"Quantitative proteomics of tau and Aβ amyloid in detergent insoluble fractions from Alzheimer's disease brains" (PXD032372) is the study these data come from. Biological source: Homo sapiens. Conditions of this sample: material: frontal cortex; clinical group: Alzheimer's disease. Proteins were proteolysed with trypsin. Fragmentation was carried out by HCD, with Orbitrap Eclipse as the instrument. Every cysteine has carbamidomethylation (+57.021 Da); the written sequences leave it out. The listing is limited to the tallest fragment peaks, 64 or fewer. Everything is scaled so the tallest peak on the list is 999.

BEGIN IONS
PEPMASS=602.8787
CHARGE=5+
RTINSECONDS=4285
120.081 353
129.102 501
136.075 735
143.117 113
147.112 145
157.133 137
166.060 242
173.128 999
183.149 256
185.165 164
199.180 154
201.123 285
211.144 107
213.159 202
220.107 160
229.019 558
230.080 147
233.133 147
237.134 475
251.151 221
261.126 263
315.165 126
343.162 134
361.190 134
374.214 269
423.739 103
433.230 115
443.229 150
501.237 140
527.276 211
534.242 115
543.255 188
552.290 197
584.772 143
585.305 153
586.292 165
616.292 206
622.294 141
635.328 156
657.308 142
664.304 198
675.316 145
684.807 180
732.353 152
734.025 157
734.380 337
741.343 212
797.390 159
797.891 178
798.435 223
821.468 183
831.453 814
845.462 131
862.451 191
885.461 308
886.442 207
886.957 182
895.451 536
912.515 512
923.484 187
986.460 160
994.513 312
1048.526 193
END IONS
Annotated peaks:
147.112,y1
616.292,y5
885.461,y8
443.229,y8(2+)
1048.526,y9
664.304,y17(3+)
251.151,b2
501.237,b4
675.316,b6
129.102,y1-H2O
552.290,y5-CH4SO
821.468,y8-CH4SO
657.308,b6-H2O
120.081,imm F
136.075,imm Y
Best candidate: LHSYSSPTFCDHCGSLLYGLVHQGM(ox)K
Probability: 0.90
Theoretical neutral mass: 3009.3572 Da
Intensity explained: 25%
Backbone bonds with an ion: 8 of 25
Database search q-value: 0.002
Protein: Protein kinase C gamma type (PRKCG, P05129)
Protein's organism: Homo sapiens
Residues whose order the peaks leave open: L1-H2, S3-Y4, P7-F9, C10-L17, G19-V21, H22-M25